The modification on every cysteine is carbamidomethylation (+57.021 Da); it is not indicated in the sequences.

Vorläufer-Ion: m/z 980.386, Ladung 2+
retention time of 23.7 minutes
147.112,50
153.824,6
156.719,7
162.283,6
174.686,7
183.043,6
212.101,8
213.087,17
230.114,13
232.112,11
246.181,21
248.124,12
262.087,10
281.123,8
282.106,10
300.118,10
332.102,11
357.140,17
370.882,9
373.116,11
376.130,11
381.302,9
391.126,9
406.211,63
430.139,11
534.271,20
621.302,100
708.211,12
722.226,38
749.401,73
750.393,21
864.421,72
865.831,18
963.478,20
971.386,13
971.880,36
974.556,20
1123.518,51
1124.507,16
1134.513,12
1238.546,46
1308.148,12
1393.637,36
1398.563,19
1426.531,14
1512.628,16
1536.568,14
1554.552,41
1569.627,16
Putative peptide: [Acetyl]-STCGNCDCVDKSQCVK, 99%
Matched intensity: 74%
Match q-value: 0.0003
Protein match: (wild Malaysian banana) hypothetical protein (GSMUA_201370.1, A0A804ICU3)
Protein positions: 2-17
Measured neutral mass: 1958.757 Da
Interpreted peaks:
147.11,y1
246.18,y2
406.21,y3
534.27,y4
621.30,y5
749.40,y6
864.42,y7
963.48,y8
1123.52,y9
1238.55,y10
1398.56,y11
1512.63,y12
1569.63,y13
391.13,b3
722.23,b6
1426.53,b12
1554.55,b13
213.09,b2-H2O
373.12,b3-H2O
430.14,b4-H2O
1536.57,b13-H2O
971.39,prec-H2O(2+)
971.88,prec-NH3(2+)
262.09,internal TC
332.10,internal CGN
376.13,internal SQC

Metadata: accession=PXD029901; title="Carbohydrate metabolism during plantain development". The sample derives from Musa AAB Group. Sample conditions: material: fruit pulp; extract: phenol extraction, ammonium acetate precipitation, tryptic digest. Enzymatic digestion was performed using trypsin. Instrument: Q Exactive.